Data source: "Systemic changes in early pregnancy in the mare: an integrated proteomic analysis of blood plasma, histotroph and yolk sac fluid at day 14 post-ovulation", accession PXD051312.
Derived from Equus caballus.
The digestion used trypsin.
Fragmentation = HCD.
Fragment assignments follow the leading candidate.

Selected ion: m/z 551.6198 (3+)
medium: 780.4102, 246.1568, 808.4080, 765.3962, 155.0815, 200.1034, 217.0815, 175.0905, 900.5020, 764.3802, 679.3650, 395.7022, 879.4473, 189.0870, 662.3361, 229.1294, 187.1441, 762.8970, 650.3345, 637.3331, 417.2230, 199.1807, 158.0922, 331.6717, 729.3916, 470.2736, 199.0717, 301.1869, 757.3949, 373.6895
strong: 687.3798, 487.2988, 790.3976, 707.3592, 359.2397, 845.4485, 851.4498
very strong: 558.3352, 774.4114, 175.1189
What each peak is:
175.12 → y1 +R
246.16 → y2 +A
359.24 → y3 +L
487.30 → y4 +Q
558.34 → y5 +A
687.38 → y6 +E
774.41 → y7 +S
845.45 → y8 +A
762.90 → y16^2
650.33 → b8
707.36 → b9 +G
808.41 → b10 +T
879.45 → b11 +A
229.13 → y2-NH3
470.27 → y4-NH3
790.40 → b10-H2O
395.70 → b10-H2O^2
158.09 → a3
679.37 → a9
780.41 → a10
851.45 → a11
155.08 → internal GP
189.09 → internal SE-CO
199.07 → internal SE-H2O
200.10 → internal AQ
217.08 → internal SE
Sequence: GAGPRGPGGTASEAQLAR
Assignment confidence: 0.99
Close rivals: none
Modifications: none
Matched intensity: 80%
Cleavages seen: 11 of 17
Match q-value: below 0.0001
From protein: Myoferlin (MYOF, A0A9L0RZW6)